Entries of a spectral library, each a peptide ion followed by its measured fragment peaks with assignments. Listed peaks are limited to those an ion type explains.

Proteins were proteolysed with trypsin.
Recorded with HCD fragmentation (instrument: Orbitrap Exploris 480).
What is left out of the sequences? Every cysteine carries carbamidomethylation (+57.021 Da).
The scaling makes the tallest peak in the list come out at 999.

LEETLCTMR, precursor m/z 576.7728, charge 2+
112.087 79 imm. R-NH3
158.092 101 y1-NH3
175.119 572 y1
213.087 123 int ET-H2O
215.139 738 a2
231.098 106 int ET
241.082 125 int EE-H2O
243.134 448 b2
259.092 192 int EE
306.159 85 y2
342.130 103 int EET-H2O
360.140 70 int EET
407.207 149 y3
550.209 75 y4-NH3
567.237 444 y4
680.321 300 y5
781.368 509 y6
892.403 201 y7-H2O
910.410 999 y7
1021.446 81 y8-H2O
1039.458 605 y8
Certainty: confident